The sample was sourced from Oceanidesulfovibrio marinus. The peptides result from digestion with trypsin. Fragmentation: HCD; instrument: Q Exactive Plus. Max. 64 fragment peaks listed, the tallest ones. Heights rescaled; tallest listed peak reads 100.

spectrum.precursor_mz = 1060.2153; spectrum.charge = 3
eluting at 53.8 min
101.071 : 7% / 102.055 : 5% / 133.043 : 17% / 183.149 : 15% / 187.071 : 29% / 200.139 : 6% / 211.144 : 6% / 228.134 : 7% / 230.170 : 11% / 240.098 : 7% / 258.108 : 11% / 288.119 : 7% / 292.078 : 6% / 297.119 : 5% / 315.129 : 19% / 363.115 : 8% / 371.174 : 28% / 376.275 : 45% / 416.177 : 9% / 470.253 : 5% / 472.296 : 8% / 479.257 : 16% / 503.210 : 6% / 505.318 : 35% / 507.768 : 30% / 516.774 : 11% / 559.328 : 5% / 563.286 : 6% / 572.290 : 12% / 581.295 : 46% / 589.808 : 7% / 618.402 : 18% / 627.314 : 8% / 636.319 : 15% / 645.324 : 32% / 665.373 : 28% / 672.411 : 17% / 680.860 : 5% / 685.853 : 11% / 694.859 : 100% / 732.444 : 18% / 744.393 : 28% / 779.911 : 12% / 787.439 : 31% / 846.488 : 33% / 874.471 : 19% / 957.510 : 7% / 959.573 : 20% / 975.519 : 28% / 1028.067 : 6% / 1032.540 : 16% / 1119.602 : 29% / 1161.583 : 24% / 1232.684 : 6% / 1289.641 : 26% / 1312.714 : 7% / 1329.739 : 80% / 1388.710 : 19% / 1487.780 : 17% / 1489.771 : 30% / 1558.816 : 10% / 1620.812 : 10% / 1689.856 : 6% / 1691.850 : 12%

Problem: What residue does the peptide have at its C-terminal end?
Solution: Lysine, written K.

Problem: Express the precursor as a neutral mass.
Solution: Multiplying (m/z − 1.00728) by 3 gives a neutral mass of 3177.624 Da.

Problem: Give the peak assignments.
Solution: y1 +K(tmt) = 376.275; y2 +E = 505.318; y3 +L = 618.402; y4 +N = 732.444; y5 +N = 846.488; y6 +L = 959.573; y7 +C(cam) = 1119.602; y8 +I = 1232.684; y9 +P = 1329.739; y9 2+ = 665.373; y10 +C(cam) = 1489.771; y11 +M = 1620.812; y12 +A = 1691.850; b2 +(tmt)-LE = 472.296; b3 +S = 559.328; b4 +L = 672.411; b5 +D = 787.439; b6 +S = 874.471; b7 +T = 975.519; b8 +G = 1032.540; b9 +E = 1161.583; b10 +Q = 1289.641; b11 +V = 1388.710; b12 +V = 1487.780; b13 +A = 1558.816; b14 +M = 1689.856; y9-NH3 = 1312.714; b7-H2O = 957.510; internal-PI-CO = 183.149; internal-GE = 187.071; internal-QV-CO = 200.139; internal-PI = 211.144; internal-QV = 228.134; internal-EQ-H2O = 240.098; internal-EQ = 258.108; internal-TGE = 288.119; internal-MC(cam) = 292.078; internal-GEQ-H2O = 297.119; internal-GEQ = 315.129; internal-AMC(cam) = 363.115; internal-C(cam)PI = 371.174; internal-TGEQ = 416.177; immonium Q = 101.071; immonium E = 102.055; immonium C(cam) = 133.043; cleaved tag = 230.170

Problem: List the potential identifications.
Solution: (tmt)-LESLDSTGEQVVAMC(cam)PIC(cam)LNNLEK(tmt)
Certainty: 0.99